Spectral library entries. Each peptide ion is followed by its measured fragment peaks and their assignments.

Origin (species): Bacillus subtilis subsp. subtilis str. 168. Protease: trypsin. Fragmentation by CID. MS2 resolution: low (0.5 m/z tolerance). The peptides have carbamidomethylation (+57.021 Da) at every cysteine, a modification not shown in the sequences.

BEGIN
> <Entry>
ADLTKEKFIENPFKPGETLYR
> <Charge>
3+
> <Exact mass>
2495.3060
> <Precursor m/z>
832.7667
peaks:
[373.23, 1307];
[449.32, 1044];
[450.23, 1299];
[552.36, 1882] [y4];
[576.26, 5977];
[583.34, 1617];
[600.37, 1980];
[604.47, 2091] [y10++];
[613.26, 2744];
[630.42, 1637];
[652.60, 2493];
[658.43, 1422] [b6];
[661.53, 4917] [y11++];
[683.31, 1152];
[684.32, 3684];
[693.68, 1350];
[699.68, 1586] [y17+++];
[700.59, 1705];
[701.32, 3271];
[702.40, 1232];
[725.84, 1331] [y12++];
[727.64, 1302];
[733.41, 2744] [y18+++];
[738.51, 1395] [y6];
[745.63, 1093];
[747.32, 1335];
[753.64, 1266];
[758.92, 1998];
[764.86, 1676];
[765.53, 1307];
[767.65, 1591] [b13++];
[770.95, 10000] [y19+++];
[771.57, 1572];
[775.55, 1475];
[782.59, 2214] [y13++];
[809.68, 1442];
[814.48, 9824];
[815.47, 3499];
[818.48, 1530] [y7-NH3];
[821.25, 1636];
[822.96, 1151];
[835.42, 1432] [y7];
[836.51, 1128];
[855.91, 1743] [y14++];
[856.54, 1581];
[883.38, 1902];
[920.28, 4934] [y15++];
[963.68, 2030] [y8];
[967.36, 3552];
[975.52, 1404];
[984.83, 4099] [y16++];
[985.64, 1128];
[1046.51, 2021] [b9];
[1048.93, 3784] [y17++];
[1099.57, 1149] [y18++];
[1100.22, 1542];
[1153.53, 2303];
[1154.64, 1058];
[1162.50, 1060];
[1175.64, 2527] [b10];
[1176.74, 1626] [b10 13C];
[1207.75, 1326] [y10];
[1272.69, 1151];
[1289.88, 1915] [b11]
END
Reliability: near certain

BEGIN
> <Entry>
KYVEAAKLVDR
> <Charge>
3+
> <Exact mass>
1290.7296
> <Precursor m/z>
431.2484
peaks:
[129.16, 537];
[173.09, 970];
[175.11, 740] [y1];
[189.13, 518];
[199.12, 995];
[201.06, 658];
[205.08, 427];
[215.14, 336];
[217.08, 389];
[227.14, 1232];
[229.13, 496];
[233.09, 1196];
[243.07, 450];
[251.70, 298];
[275.15, 361];
[300.22, 463];
[312.19, 961];
[315.79, 536];
[342.17, 912] [y6-H2O++];
[356.83, 328];
[365.32, 731];
[375.20, 293];
[386.83, 2426] [y7++ or b7-H2O++];
[389.24, 1260] [y3];
[390.30, 331] [y3 13C];
[408.53, 390];
[411.31, 456];
[412.58, 506];
[413.29, 1830];
[419.42, 417];
[421.95, 4653];
[422.78, 1433];
[443.51, 317];
[451.49, 524];
[452.46, 473];
[456.91, 375];
[480.38, 1907];
[484.83, 9600];
[486.34, 345];
[488.30, 313];
[489.32, 2296];
[500.94, 2366] [y9++];
[502.24, 2295] [y4 or b4-H2O];
[503.28, 731];
[514.05, 1236];
[550.96, 640];
[559.63, 856] [b10++];
[560.48, 470];
[566.09, 460];
[573.18, 290];
[582.54, 10000] [y10++];
[583.44, 740];
[587.51, 352];
[601.32, 292];
[602.13, 314];
[616.46, 419];
[617.40, 333];
[630.44, 374] [y5];
[634.47, 370];
[645.36, 490];
[660.41, 433];
[662.36, 759] [b6];
[729.38, 1097];
[730.38, 376]
END
Reliability: near certain